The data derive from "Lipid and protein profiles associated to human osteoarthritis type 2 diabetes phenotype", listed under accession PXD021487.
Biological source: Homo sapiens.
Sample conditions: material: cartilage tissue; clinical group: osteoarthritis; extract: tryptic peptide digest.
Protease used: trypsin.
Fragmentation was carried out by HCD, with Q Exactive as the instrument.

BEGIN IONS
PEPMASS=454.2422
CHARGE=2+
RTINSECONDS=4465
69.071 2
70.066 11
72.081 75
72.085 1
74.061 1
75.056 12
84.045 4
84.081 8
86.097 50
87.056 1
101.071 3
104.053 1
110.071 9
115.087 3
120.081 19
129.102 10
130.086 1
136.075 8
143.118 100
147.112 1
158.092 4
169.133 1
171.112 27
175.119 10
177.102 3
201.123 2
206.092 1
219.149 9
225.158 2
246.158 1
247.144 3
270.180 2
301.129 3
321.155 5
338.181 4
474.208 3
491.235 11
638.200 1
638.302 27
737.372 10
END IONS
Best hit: GIVFH[+15.9949]YR [strong]
Calculated monoisotopic mass: 906.4712 Da | Mass error: -1.5 ppm | Bond coverage: 5 of 6 | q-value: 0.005 | Source protein: Aggrecan core protein (ACAN, P16112) | Protein positions: 152-158 | Precursor neutral mass: 906.470 Da
Peak labels:
a2: 143.118
Imm-V: 72.081
Imm-L/I: 86.097
y4: 638.302
b2: 171.112
Imm-F: 120.081
y3: 491.235
y1: 175.119
y5: 737.372
internal VF-CO: 219.149
Imm-H: 110.071
Imm-Y: 136.075
y2-NH3: 321.155
y2: 338.181
y1-NH3: 158.092
y3-NH3: 474.208
internal FH[+15.9949]: 301.129
internal VF: 247.144
b3: 270.180